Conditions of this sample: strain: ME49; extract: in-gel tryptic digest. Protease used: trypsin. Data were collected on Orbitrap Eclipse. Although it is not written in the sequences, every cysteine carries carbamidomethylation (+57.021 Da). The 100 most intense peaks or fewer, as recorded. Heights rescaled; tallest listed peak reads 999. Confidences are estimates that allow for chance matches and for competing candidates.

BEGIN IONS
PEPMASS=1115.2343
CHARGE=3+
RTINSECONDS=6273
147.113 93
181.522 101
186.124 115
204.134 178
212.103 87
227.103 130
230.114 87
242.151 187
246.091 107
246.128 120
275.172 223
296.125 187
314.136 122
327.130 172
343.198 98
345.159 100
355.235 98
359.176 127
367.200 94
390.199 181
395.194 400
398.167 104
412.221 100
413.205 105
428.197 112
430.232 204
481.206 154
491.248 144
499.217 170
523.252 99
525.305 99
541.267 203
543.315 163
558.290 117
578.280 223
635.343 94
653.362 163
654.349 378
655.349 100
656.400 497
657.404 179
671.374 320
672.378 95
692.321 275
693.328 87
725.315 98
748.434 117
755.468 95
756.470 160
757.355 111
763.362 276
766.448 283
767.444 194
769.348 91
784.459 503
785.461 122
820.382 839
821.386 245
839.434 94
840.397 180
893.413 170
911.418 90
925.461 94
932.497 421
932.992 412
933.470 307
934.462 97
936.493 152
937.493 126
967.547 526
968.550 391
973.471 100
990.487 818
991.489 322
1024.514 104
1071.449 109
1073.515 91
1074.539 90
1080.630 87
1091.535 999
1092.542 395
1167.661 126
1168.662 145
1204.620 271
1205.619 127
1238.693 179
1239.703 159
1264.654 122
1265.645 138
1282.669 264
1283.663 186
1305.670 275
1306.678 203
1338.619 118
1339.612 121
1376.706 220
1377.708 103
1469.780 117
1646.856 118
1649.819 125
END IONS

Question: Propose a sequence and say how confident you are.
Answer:
#1 QLSTQLLPNDATPESVCLATLTGLGANSTDAGK [99%]

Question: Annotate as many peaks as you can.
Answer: y1 (147.113), y2-H2O (186.124), y2 (204.134), int. PN (212.103), int. PE (227.103), int. TQ (230.114), b2 (242.151), y5²⁺ (246.128), y3 (275.172), int. PES-H2O (296.125), int. PES (314.136), int. PND (327.130), int. TQL (343.198), int. CLA (345.159), int. QLL (355.235), y4 (390.199), int. PNDA (398.167), b4-H2O (412.221), b4-NH3 (413.205), b4 (430.232), y5 (491.248), int. PNDAT (499.217), b5-NH3 (541.267), b5 (558.290), y6 (578.280), b6-H2O (653.362), b6-NH3 (654.349), b6-NH3 isotope (655.349), b6 (671.374), b6 isotope (672.378), y7 (692.321), y7 isotope (693.328), y8 (763.362), b7-H2O (766.448), b7-H2O isotope (767.444), b7 (784.459), b7 isotope (785.461), y9 (820.382), y9 isotope (821.386), y10 (933.470), y11 (990.487), y11 isotope (991.489), y12-H2O (1073.515), y12 (1091.535), y12 isotope (1092.542), y13 (1204.620), y13 isotope (1205.619), b12-H2O (1264.654), b12-NH3 (1265.645), b12 (1282.669), b12 isotope (1283.663), y14 (1305.670), y14 isotope (1306.678), y15 (1376.706), y15 isotope (1377.708), y17 (1649.819)